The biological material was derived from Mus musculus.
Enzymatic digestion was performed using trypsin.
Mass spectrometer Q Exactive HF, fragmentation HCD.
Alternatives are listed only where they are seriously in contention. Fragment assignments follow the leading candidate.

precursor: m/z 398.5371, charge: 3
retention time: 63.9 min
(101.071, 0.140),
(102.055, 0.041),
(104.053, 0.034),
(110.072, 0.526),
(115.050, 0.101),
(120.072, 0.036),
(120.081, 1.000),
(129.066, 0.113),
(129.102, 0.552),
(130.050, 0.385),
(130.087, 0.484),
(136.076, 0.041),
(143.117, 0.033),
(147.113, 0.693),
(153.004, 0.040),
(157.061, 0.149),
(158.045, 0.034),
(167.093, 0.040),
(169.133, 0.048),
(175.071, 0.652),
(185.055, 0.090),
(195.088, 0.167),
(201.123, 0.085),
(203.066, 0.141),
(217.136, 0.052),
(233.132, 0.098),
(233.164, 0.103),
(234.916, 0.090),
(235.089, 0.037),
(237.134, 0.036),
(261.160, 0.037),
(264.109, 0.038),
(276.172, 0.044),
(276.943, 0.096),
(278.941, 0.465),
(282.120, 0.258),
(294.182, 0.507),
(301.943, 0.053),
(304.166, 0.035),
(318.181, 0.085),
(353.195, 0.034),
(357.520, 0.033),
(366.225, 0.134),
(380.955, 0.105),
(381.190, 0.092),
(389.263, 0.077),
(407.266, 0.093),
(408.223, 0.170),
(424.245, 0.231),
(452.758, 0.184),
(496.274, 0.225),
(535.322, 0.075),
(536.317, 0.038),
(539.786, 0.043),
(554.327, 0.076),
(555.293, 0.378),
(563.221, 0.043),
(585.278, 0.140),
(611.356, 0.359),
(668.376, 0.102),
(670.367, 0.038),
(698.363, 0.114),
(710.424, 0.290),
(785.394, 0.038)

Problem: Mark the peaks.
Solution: 147.11 [y1 +K]; 294.18 [y2 +F]; 407.27 [y3 +I]; 611.36 [y5 +GF]; 710.42 [y6 +V]; 424.25 [y7++ +H]; 452.76 [y8++ +G]; 496.27 [y9++ +S]; 539.79 [y10++ +S]; 203.07 [b2 +DS]; 129.10 [y1-H2O]; 130.09 [y1-NH3]; 276.17 [y2-H2O]; 185.06 [b2-H2O]; 175.07 [a2]; 167.09 [internal-GH-CO]; 195.09 [internal-GH]; 233.16 [internal-FI-CO]; 237.13 [internal-HV]; 261.16 [internal-FI]; 264.11 [internal-SGH-H2O]; 282.12 [internal-SGH]; 304.17 [internal-VGF]; 318.18 [internal-GFI]; 381.19 [internal-SGHV]; 110.07 [immonium H]; 120.08 [immonium F]

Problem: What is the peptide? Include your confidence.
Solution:
- DSSGHVGFIFK: very high, 99%

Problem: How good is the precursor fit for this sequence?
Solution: Expected m/z 398.5365; deviation +1.5 ppm.

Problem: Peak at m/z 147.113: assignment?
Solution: The identity of the m/z 147.113 peak is y1: the last residue (K), charge 1+.

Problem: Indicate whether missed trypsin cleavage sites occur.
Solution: No missed sites.